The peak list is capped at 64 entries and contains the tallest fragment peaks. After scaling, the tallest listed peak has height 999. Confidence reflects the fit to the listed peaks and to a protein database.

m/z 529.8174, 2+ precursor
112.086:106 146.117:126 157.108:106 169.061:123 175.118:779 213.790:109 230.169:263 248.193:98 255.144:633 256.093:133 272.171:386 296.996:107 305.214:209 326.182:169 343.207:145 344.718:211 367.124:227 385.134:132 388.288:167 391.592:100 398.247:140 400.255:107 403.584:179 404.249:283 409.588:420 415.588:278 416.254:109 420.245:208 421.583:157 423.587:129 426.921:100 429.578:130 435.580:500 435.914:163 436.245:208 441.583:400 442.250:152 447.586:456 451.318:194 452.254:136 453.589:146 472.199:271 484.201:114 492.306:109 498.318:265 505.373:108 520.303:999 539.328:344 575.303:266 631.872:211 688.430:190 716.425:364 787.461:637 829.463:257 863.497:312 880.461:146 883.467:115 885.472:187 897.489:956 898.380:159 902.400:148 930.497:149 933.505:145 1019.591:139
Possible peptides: {"(tmtpro)-SQPVAPR": "medium"}
Measured neutral mass: 1057.620 Da
What each peak is:
m/z 112.086: Imm-R-NH3
m/z 157.108: y1-H2O
m/z 175.118: y1
m/z 255.144: y2-NH3
m/z 272.171: y2
m/z 305.214: cleaved tag
m/z 326.182: y3-NH3
m/z 343.207: y3
m/z 492.306: a2
m/z 520.303: b2
m/z 539.328: y5
m/z 688.430: a4
m/z 716.425: b4
m/z 787.461: b5

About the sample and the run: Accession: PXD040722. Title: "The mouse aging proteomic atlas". Organism: Mus musculus. The sample: strain: C57BL/6J; genotype: wild type; mixed in run: ages 6, 15, 24 and 30 months. Digestion was done with trypsin. Note that the instrument was Orbitrap Fusion Lumos.